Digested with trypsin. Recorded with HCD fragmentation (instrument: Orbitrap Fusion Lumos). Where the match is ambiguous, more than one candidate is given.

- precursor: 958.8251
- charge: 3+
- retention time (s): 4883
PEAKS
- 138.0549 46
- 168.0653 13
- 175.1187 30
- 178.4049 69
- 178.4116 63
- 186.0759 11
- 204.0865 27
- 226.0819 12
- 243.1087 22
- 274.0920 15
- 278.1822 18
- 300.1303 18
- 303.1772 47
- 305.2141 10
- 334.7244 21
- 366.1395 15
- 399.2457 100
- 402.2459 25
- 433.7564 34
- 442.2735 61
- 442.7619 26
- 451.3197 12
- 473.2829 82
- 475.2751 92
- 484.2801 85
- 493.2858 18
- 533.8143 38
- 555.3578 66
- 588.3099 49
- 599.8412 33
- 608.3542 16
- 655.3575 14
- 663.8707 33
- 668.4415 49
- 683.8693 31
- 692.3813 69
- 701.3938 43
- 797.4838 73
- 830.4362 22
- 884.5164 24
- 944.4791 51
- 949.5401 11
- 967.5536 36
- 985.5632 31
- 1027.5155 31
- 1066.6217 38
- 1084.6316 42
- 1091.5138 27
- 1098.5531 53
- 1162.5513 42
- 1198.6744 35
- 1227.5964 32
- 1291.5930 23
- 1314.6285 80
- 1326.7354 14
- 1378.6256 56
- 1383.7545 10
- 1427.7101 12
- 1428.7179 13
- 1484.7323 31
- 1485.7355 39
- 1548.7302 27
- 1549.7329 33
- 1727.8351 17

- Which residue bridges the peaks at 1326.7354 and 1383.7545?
  Measured gap 57.0191 versus residue mass 57.0215: a match to glycine (G).

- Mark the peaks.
  y1 +R	175.1187
y2 +Q	303.1772
y3 +V	402.2459
y4 +A	473.2829
y5 +D	588.3099
y6 +L	701.3938
y7 +E	830.4362
y8 +N	944.4791
y9 +M[Oxidation]	1091.5138
y10 +A	1162.5513
y11 +E	1291.5930
y12 +S	1378.6256
y14 +GL	1548.7302
b1 +[TMTpro]-H	442.2735
b2 +L	555.3578
b2^2+	278.1822
b3 +L	668.4415
b3^2+	334.7244
b4 +E	797.4838
b4^2+	399.2457
b5 +S	884.5164
b5^2+	442.7619
b6 +T	985.5632
b6^2+	493.2858
b7 +V	1084.6316
b8 +N	1198.6744
b8^2+	599.8412
b9 +Q	1326.7354
b9^2+	663.8707
b10 +G	1383.7545
b10^2+	692.3813
y9-CH4SO	1027.5155
y10-CH4SO	1098.5531
y11-CH4SO	1227.5964
y12-CH4SO	1314.6285
y13-CH4SO	1427.7101
y14-CH4SO	1484.7323
b5-H2O^2+	433.7564
b6-H2O	967.5536
b6-H2O^2+	484.2801
b7-H2O	1066.6217
b7-H2O^2+	533.8143
b9-NH3^2+	655.3575
b10-NH3^2+	683.8693
internal NQ	243.1087
internal NQG	300.1303
intact tag	305.2141
y13-CH4SO isotope	1428.7179
y14-CH4SO isotope	1485.7355
y14 isotope	1549.7329

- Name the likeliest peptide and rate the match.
    [TMTpro]-HLLESTVNQGLSEAM[Oxidation]NELDAVQR - near certain, 99%

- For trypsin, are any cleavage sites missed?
  Missed cleavages: none.